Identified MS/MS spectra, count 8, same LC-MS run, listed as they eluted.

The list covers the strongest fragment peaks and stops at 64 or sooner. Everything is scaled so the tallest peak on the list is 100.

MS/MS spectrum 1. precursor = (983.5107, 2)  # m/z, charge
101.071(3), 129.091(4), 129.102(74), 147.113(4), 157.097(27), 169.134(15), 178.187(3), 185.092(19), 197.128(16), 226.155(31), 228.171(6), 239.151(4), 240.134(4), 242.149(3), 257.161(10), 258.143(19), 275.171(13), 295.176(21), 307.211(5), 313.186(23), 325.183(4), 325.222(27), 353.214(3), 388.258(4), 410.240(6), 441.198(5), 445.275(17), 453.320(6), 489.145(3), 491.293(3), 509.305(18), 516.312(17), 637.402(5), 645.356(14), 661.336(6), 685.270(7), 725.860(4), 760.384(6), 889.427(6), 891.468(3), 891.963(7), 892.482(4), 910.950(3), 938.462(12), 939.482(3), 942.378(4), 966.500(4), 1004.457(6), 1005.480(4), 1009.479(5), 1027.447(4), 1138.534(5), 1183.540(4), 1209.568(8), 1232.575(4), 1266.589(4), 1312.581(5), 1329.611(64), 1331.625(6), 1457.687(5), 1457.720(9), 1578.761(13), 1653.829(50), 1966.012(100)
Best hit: SPKPVKPVEDEDEAGLQK
Probability correct: 99%
Mass error: +0.7 ppm
Bond coverage: 15 of 17
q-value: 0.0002
Explained peaks:
101.071(3) "Imm-Q", 129.091(4) "none", 129.102(74) "y1-18", 147.113(4) "y1", 157.097(27) "a2", 169.134(15) "internal PV-28", 178.187(3) "none", 185.092(19) "b2", 197.128(16) "internal PV", 226.155(31) "internal PK", 228.171(6) "internal VK", 239.151(4) "none", 240.134(4) "none", 242.149(3) "internal LQ", 257.161(10) "y2-18", 258.143(19) "y2-17", 275.171(13) "y2", 295.176(21) "b3-18", 307.211(5) "none", 313.186(23) "b3", 325.183(4) "none", 325.222(27) "internal KPV", 353.214(3) "none", 388.258(4) "y3", 410.240(6) "b4", 441.198(5) "internal PVED", 445.275(17) "y4", 453.320(6) "internal KPVK", 489.145(3) "internal EDED", 491.293(3) "b5-18", 509.305(18) "b5", 516.312(17) "y5", 637.402(5) "b6", 645.356(14) "y6", 661.336(6) "b12^2", 685.270(7) "internal PVEDED", 725.860(4) "b13^2", 760.384(6) "y7", 889.427(6) "y8", 891.468(3) "y16^2", 891.963(7) "y16^2 13C", 892.482(4) "none", 910.950(3) "none", 938.462(12) "none", 939.482(3) "none", 942.378(4) "none", 966.500(4) "none", 1004.457(6) "y9", 1005.480(4) "none", 1009.479(5) "none", 1027.447(4) "none", 1138.534(5) "none", 1183.540(4) "none", 1209.568(8) "none", 1232.575(4) "y11", 1266.589(4) "none", 1312.581(5) "y12-17", 1329.611(64) "y12", 1331.625(6) "none", 1457.687(5) "none", 1457.720(9) "y13", 1578.761(13) "b15", 1653.829(50) "y15", 1966.012(100) "precursor"

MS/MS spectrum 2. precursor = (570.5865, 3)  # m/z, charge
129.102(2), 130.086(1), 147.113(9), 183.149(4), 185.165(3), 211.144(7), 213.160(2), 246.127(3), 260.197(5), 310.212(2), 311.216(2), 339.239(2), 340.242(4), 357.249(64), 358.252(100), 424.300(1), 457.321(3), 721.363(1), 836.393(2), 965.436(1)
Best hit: C[Carbamidomethyl]LDENLEDASQC[Carbamidomethyl]KK
Probability correct: 90%
Mass error: -1.1 ppm
Bond coverage: 4 of 13
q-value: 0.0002
Explained peaks:
129.102(2) "y1-18", 130.086(1) "y1-17", 147.113(9) "y1", 183.149(4) "none", 185.165(3) "none", 211.144(7) "none", 213.160(2) "none", 246.127(3) "a2", 260.197(5) "none", 310.212(2) "none", 311.216(2) "none", 339.239(2) "none", 340.242(4) "none", 357.249(64) "none", 358.252(100) "none", 424.300(1) "none", 457.321(3) "none", 721.363(1) "y6", 836.393(2) "y7", 965.436(1) "y8"

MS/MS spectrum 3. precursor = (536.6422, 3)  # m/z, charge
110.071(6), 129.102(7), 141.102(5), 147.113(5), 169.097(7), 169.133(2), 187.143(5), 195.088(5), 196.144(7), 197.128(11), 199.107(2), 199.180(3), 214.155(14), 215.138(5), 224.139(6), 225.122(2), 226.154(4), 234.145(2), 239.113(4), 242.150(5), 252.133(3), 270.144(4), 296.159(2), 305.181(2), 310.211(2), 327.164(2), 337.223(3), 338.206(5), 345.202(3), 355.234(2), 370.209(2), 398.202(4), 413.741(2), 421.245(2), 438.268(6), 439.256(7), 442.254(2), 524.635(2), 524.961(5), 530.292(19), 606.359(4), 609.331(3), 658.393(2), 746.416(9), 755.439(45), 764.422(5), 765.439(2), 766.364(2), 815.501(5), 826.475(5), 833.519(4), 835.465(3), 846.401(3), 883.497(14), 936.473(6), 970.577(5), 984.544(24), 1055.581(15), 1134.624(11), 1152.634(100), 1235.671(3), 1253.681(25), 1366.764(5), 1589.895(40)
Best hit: QLLTPATGAPKPQGTK
Probability correct: 99%
Mass error: +0.3 ppm
Bond coverage: 12 of 15
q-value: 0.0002
Explained peaks:
110.071(6) "none", 129.102(7) "y1-18", 141.102(5) "internal PA-28", 147.113(5) "y1", 169.097(7) "internal PA", 169.133(2) "none", 187.143(5) "internal LT-28", 195.088(5) "none", 196.144(7) "none", 197.128(11) "internal LT-18", 199.107(2) "internal TP", 199.180(3) "none", 214.155(14) "a2", 215.138(5) "internal LT", 224.139(6) "b2-18", 225.122(2) "b2-17", 226.154(4) "internal PK", 234.145(2) "none", 239.113(4) "none", 242.150(5) "b2", 252.133(3) "internal TPA-18", 270.144(4) "internal TPA", 296.159(2) "none", 305.181(2) "y3", 310.211(2) "none", 327.164(2) "internal PATG", 337.223(3) "b3-18", 338.206(5) "b3-17", 345.202(3) "none", 355.234(2) "b3", 370.209(2) "none", 398.202(4) "internal PATGA", 413.741(2) "y8^2", 421.245(2) "none", 438.268(6) "b4-18", 439.256(7) "b4-17", 442.254(2) "y9^2", 524.635(2) "none", 524.961(5) "none", 530.292(19) "y5", 606.359(4) "b6-18", 609.331(3) "internal PKPQGT", 658.393(2) "y6", 746.416(9) "none", 755.439(45) "y7", 764.422(5) "b8-18", 765.439(2) "none", 766.364(2) "none", 815.501(5) "none", 826.475(5) "y8", 833.519(4) "none", 835.465(3) "b9-18", 846.401(3) "none", 883.497(14) "y9", 936.473(6) "none", 970.577(5) "none", 984.544(24) "y10", 1055.581(15) "y11", 1134.624(11) "y12-18", 1152.634(100) "y12", 1235.671(3) "y13-18", 1253.681(25) "y13", 1366.764(5) "y14", 1589.895(40) "none"

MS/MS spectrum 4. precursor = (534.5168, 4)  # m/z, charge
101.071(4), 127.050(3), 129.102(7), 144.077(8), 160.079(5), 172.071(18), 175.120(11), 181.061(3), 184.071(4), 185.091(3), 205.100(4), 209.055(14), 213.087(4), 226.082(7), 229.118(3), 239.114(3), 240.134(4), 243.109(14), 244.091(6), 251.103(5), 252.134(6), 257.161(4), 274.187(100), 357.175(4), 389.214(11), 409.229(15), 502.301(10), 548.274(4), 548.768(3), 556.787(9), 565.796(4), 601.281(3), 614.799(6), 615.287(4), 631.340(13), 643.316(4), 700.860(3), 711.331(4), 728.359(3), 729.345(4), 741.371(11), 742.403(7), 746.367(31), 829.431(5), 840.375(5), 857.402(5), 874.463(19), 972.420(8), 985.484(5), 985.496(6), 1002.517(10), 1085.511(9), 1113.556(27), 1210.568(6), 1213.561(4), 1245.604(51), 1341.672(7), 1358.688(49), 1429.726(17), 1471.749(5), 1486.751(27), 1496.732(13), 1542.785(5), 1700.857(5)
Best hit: MTTTSAAAYGTHLSPHVPHR
Probability correct: 90%
Mass error: +0.1 ppm
Bond coverage: 7 of 19
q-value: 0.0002
Explained peaks:
101.071(4) "none", 127.050(3) "none", 129.102(7) "none", 144.077(8) "none", 160.079(5) "none", 172.071(18) "none", 175.120(11) "y1", 181.061(3) "none", 184.071(4) "none", 185.091(3) "none", 205.100(4) "a2", 209.055(14) "none", 213.087(4) "none", 226.082(7) "none", 229.118(3) "none", 239.114(3) "none", 240.134(4) "none", 243.109(14) "none", 244.091(6) "none", 251.103(5) "none", 252.134(6) "none", 257.161(4) "none", 274.187(100) "none", 357.175(4) "none", 389.214(11) "none", 409.229(15) "y3", 502.301(10) "none", 548.274(4) "none", 548.768(3) "none", 556.787(9) "none", 565.796(4) "none", 601.281(3) "none", 614.799(6) "none", 615.287(4) "none", 631.340(13) "none", 643.316(4) "none", 700.860(3) "y12^2", 711.331(4) "none", 728.359(3) "none", 729.345(4) "none", 741.371(11) "none", 742.403(7) "y6", 746.367(31) "none", 829.431(5) "none", 840.375(5) "none", 857.402(5) "none", 874.463(19) "none", 972.420(8) "none", 985.484(5) "none", 985.496(6) "none", 1002.517(10) "none", 1085.511(9) "none", 1113.556(27) "none", 1210.568(6) "none", 1213.561(4) "none", 1245.604(51) "none", 1341.672(7) "none", 1358.688(49) "none", 1429.726(17) "none", 1471.749(5) "y13", 1486.751(27) "none", 1496.732(13) "none", 1542.785(5) "y14", 1700.857(5) "y16"

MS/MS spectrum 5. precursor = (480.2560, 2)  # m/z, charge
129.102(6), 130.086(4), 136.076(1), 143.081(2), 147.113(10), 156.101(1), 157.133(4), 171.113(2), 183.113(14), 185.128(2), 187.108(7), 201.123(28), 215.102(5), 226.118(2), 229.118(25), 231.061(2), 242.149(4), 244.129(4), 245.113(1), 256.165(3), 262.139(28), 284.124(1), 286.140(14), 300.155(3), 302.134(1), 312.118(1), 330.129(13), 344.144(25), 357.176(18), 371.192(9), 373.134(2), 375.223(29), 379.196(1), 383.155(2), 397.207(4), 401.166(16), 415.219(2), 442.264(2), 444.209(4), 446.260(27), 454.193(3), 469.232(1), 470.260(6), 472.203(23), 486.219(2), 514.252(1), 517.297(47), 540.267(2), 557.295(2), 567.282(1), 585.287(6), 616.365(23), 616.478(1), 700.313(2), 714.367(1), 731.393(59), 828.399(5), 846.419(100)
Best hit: IDDVAALDK
Probability correct: 99%
Mass error: +0.3 ppm
Bond coverage: 8 of 8
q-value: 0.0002
Explained peaks:
129.102(6) "y1-18", 130.086(4) "y1-17", 136.076(1) "none", 143.081(2) "internal AA", 147.113(10) "y1", 156.101(1) "none", 157.133(4) "internal AL-28", 171.113(2) "internal VA", 183.113(14) "none", 185.128(2) "internal AL", 187.108(7) "internal DV-28", 201.123(28) "a2", 215.102(5) "internal DV", 226.118(2) "none", 229.118(25) "b2", 231.061(2) "internal DD", 242.149(4) "internal VAA", 244.129(4) "y2-18", 245.113(1) "y2-17", 256.165(3) "internal AAL", 262.139(28) "y2", 284.124(1) "none", 286.140(14) "internal DVA", 300.155(3) "internal ALD", 302.134(1) "none", 312.118(1) "none", 330.129(13) "internal DDV", 344.144(25) "b3", 357.176(18) "internal DVAA", 371.192(9) "internal AALD", 373.134(2) "none", 375.223(29) "y3", 379.196(1) "none", 383.155(2) "none", 397.207(4) "none", 401.166(16) "internal DDVA", 415.219(2) "none", 442.264(2) "none", 444.209(4) "none", 446.260(27) "y4", 454.193(3) "none", 469.232(1) "none", 470.260(6) "none", 472.203(23) "none", 486.219(2) "none", 514.252(1) "b5", 517.297(47) "y5", 540.267(2) "none", 557.295(2) "a6", 567.282(1) "b6-18", 585.287(6) "b6", 616.365(23) "y6", 616.478(1) "none", 700.313(2) "none", 714.367(1) "y7-17", 731.393(59) "y7", 828.399(5) "none", 846.419(100) "y8"

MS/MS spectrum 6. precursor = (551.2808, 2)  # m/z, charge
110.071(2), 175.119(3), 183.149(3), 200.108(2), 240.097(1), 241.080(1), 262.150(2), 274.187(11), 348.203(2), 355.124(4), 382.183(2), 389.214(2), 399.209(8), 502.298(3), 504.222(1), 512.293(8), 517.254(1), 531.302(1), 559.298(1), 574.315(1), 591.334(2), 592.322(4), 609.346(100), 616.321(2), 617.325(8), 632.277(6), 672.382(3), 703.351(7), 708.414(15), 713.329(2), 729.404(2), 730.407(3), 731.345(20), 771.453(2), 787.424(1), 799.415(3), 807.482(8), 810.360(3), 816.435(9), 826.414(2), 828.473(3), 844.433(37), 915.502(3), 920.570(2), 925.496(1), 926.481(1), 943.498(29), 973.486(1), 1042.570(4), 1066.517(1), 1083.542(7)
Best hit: QENLDIDVR
Probability correct: 90%
Mass error: +0.8 ppm
Bond coverage: 7 of 8
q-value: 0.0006
Explained peaks:
110.071(2) "none", 175.119(3) "y1", 183.149(3) "none", 200.108(2) "none", 240.097(1) "b2-18", 241.080(1) "b2-17", 262.150(2) "none", 274.187(11) "y2", 348.203(2) "none", 355.124(4) "b3-17", 382.183(2) "none", 389.214(2) "y3", 399.209(8) "none", 502.298(3) "y4", 504.222(1) "none", 512.293(8) "none", 517.254(1) "none", 531.302(1) "none", 559.298(1) "none", 574.315(1) "none", 591.334(2) "none", 592.322(4) "none", 609.346(100) "none", 616.321(2) "none", 617.325(8) "y5", 632.277(6) "none", 672.382(3) "none", 703.351(7) "none", 708.414(15) "none", 713.329(2) "none", 729.404(2) "none", 730.407(3) "y6", 731.345(20) "none", 771.453(2) "none", 787.424(1) "none", 799.415(3) "none", 807.482(8) "none", 810.360(3) "b7-18", 816.435(9) "none", 826.414(2) "none", 828.473(3) "none", 844.433(37) "none", 915.502(3) "none", 920.570(2) "none", 925.496(1) "none", 926.481(1) "none", 943.498(29) "none", 973.486(1) "y8", 1042.570(4) "none", 1066.517(1) "none", 1083.542(7) "none"

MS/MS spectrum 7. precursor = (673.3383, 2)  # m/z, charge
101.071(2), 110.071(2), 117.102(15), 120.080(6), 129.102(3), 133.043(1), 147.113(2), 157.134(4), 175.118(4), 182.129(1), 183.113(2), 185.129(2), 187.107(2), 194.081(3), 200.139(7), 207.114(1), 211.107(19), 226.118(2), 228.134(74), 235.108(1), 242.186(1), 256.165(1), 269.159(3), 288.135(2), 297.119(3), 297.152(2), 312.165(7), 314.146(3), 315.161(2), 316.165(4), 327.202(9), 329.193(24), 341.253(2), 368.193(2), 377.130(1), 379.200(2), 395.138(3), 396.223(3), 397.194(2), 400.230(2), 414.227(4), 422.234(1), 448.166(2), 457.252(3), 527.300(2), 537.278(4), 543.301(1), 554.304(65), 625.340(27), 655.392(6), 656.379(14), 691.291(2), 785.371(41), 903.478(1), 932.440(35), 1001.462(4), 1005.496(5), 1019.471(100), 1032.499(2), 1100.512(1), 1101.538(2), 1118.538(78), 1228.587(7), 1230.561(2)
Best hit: VQVSFC[Carbamidomethyl]APGAPGR
Probability correct: 99%
Mass error: +0.9 ppm
Bond coverage: 10 of 12
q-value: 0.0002
Explained peaks:
101.071(2) "Imm-Q", 110.071(2) "none", 117.102(15) "none", 120.080(6) "Imm-F", 129.102(3) "none", 133.043(1) "Imm-C(cam)", 147.113(2) "none", 157.134(4) "none", 175.118(4) "y1", 182.129(1) "none", 183.113(2) "none", 185.129(2) "none", 187.107(2) "internal VS", 194.081(3) "none", 200.139(7) "a2", 207.114(1) "internal SF-28", 211.107(19) "b2-17", 226.118(2) "internal APG", 228.134(74) "b2", 235.108(1) "internal SF", 242.186(1) "none", 256.165(1) "none", 269.159(3) "none", 288.135(2) "none", 297.119(3) "none", 297.152(2) "none", 312.165(7) "y3-17", 314.146(3) "none", 315.161(2) "none", 316.165(4) "none", 327.202(9) "b3", 329.193(24) "y3", 341.253(2) "none", 368.193(2) "none", 377.130(1) "internal SFC[Carbamidomethyl]-18", 379.200(2) "none", 395.138(3) "internal SFC[Carbamidomethyl]", 396.223(3) "b4-18", 397.194(2) "none", 400.230(2) "y4", 414.227(4) "none", 422.234(1) "none", 448.166(2) "none", 457.252(3) "y5", 527.300(2) "none", 537.278(4) "y6-17", 543.301(1) "none", 554.304(65) "y6", 625.340(27) "y7", 655.392(6) "none", 656.379(14) "none", 691.291(2) "none", 785.371(41) "y8", 903.478(1) "none", 932.440(35) "y9", 1001.462(4) "y10-18", 1005.496(5) "none", 1019.471(100) "y10", 1032.499(2) "none", 1100.512(1) "none", 1101.538(2) "none", 1118.538(78) "y11", 1228.587(7) "y12-18", 1230.561(2) "none"

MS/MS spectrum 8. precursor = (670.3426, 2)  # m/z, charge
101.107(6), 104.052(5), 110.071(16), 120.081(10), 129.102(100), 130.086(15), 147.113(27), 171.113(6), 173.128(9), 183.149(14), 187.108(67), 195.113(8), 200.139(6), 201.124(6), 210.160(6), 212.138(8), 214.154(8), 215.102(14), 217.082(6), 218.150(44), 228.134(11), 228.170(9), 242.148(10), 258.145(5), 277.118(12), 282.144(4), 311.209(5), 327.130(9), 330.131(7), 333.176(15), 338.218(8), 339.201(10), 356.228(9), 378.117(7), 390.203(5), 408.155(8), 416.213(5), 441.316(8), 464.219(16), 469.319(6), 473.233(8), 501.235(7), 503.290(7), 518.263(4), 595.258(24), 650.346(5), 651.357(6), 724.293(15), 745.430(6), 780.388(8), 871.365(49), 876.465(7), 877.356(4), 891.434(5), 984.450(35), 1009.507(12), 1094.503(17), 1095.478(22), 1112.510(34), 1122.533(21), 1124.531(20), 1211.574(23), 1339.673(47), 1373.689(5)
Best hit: KVQIFEMMDAK
Probability correct: 99%
Mass error: +2.3 ppm
Bond coverage: 10 of 10
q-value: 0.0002
Explained peaks:
101.107(6) "a1", 104.052(5) "Imm-M", 110.071(16) "none", 120.081(10) "Imm-F", 129.102(100) "y1-18", 130.086(15) "y1-17", 147.113(27) "y1", 171.113(6) "none", 173.128(9) "none", 183.149(14) "none", 187.108(67) "none", 195.113(8) "none", 200.139(6) "y2-18", 201.124(6) "y2-17", 210.160(6) "b2-18", 212.138(8) "none", 214.154(8) "internal QI-28", 215.102(14) "none", 217.082(6) "none", 218.150(44) "y2", 228.134(11) "internal VQ", 228.170(9) "b2", 242.148(10) "internal QI", 258.145(5) "none", 277.118(12) "internal FE", 282.144(4) "none", 311.209(5) "none", 327.130(9) "none", 330.131(7) "none", 333.176(15) "y3", 338.218(8) "b3-18", 339.201(10) "b3-17", 356.228(9) "b3", 378.117(7) "internal MMD", 390.203(5) "internal IFE", 408.155(8) "internal FEM", 416.213(5) "none", 441.316(8) "a4", 464.219(16) "y4", 469.319(6) "b4", 473.233(8) "none", 501.235(7) "none", 503.290(7) "none", 518.263(4) "internal QIFE", 595.258(24) "y5", 650.346(5) "none", 651.357(6) "none", 724.293(15) "y6", 745.430(6) "b6", 780.388(8) "none", 871.365(49) "y7", 876.465(7) "b7", 877.356(4) "none", 891.434(5) "none", 984.450(35) "y8", 1009.507(12) "none", 1094.503(17) "y9-18", 1095.478(22) "y9-17", 1112.510(34) "y9", 1122.533(21) "b9", 1124.531(20) "none", 1211.574(23) "y10", 1339.673(47) "precursor", 1373.689(5) "none"

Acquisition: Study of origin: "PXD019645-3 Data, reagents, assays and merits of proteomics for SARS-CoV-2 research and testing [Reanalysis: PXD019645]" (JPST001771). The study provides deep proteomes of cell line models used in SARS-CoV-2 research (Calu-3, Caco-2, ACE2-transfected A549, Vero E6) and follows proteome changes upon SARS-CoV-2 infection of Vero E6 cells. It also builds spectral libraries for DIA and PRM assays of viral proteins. Experimental condition: material: cells. Proteins were subjected to digestion with trypsin. MS/MS acquired on Orbitrap Fusion Lumos.